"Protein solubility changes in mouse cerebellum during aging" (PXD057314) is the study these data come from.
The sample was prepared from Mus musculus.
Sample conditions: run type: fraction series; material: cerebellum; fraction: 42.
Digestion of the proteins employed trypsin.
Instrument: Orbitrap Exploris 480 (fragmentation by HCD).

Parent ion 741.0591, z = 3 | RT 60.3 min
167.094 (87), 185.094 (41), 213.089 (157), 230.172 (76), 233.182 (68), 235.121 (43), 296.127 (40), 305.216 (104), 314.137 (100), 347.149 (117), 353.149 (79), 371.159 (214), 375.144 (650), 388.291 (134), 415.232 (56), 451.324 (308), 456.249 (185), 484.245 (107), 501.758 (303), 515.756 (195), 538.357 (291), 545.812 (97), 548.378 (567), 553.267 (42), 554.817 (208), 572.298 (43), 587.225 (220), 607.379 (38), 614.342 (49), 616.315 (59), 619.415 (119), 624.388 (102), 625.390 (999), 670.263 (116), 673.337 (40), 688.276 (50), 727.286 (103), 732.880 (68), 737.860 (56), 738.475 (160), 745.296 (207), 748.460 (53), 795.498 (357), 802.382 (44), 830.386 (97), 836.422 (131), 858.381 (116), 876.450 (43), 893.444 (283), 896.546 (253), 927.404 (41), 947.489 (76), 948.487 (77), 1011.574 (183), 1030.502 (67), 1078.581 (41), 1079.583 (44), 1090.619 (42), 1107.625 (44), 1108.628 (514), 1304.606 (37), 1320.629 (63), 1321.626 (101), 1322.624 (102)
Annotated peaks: 305.216 is tag ion, 451.324 is y1, 515.756 is b6++, 548.378 is y2, 572.298 is b7++, 619.415 is y3, 748.460 is y4, 836.422 is b4, 893.444 is b5, 1030.502 is b6, 1078.581 is y7, 1079.583 is y7 M+1
What it could be: {"(+42.01)-MDDK(+304.21)GHLSNEEAPK(+304.21)": 0.99}
PTMs: acetylation on the N-terminus, a TMTpro tag on K4 and a TMTpro tag on K14 | Molecular formula: C82[13C]14H155N21[15N]4O32S | Precursor error: +9.6 ppm | Bonds covered: 8 of 13 | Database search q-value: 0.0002 | Source protein: Death-inducer obliterator 1 (Dido1, Q8C9B9) | Position in protein: 1-14 | Taxon: Mus musculus | Order not fixed by the main ion series: M1-K4, S8-E10